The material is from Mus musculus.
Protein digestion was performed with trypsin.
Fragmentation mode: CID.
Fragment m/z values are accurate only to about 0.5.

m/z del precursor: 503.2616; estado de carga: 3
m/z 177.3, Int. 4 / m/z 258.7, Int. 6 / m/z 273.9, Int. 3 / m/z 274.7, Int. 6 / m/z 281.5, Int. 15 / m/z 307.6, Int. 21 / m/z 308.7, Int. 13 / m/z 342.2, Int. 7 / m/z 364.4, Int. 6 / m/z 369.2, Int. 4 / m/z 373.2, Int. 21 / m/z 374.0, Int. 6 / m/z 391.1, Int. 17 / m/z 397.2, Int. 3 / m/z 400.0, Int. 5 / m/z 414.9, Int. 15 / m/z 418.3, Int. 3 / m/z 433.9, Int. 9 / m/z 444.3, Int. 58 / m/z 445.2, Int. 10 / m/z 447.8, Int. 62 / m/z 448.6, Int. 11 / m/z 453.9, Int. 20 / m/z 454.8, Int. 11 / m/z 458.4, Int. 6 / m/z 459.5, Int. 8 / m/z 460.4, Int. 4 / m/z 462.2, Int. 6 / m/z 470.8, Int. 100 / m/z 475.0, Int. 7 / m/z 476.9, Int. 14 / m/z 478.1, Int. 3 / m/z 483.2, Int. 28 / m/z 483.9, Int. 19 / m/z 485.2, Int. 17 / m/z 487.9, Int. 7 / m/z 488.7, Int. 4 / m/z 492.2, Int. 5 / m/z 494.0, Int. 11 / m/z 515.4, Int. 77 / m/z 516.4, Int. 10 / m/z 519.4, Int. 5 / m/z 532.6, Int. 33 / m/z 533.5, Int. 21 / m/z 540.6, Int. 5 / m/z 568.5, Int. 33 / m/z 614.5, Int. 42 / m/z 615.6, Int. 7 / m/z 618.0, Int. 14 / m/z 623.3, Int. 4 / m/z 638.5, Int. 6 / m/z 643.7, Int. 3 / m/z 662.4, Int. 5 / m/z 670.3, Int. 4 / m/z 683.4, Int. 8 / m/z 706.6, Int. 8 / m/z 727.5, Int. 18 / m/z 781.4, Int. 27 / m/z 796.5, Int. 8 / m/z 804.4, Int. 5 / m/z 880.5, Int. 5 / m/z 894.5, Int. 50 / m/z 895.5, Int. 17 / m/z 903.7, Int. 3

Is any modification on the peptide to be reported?
Yes. Mods: oxidation on M3 and phosphorylation on S5.

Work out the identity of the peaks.
373.2 y3 +VVR | 444.3 y4 +A | 515.4 y5 +A | 614.5 y6 +V | 727.5 y7 +L | 364.4 y7²⁺ | 476.9 y9²⁺ +PQ | 662.4 y12²⁺ +M(+15.99)GS(+79.97) | 781.4 b7 | 391.1 b7²⁺ | 894.5 b8 +L | 447.8 b8²⁺ | 532.6 b10²⁺ +VA | 568.5 b11²⁺ +A | 618.0 b12²⁺ +V | 458.4 b5-H3PO4 | 683.4 b7-H3PO4 | 342.2 b7-H3PO4²⁺ | 796.5 b8-H3PO4 | 448.6 b9-H3PO4²⁺ | 483.9 b10-H3PO4²⁺ | 519.4 b11-H3PO4²⁺ | 470.8 parent-H3PO4³⁺ | 374.0 y3 iso1 | 445.2 y4 iso1 | 516.4 y5 iso1 | 615.6 y6 iso1 | 895.5 b8 iso1

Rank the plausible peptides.
  ALM(+15.99)GS(+79.97)PQLVAAVVR | 0.99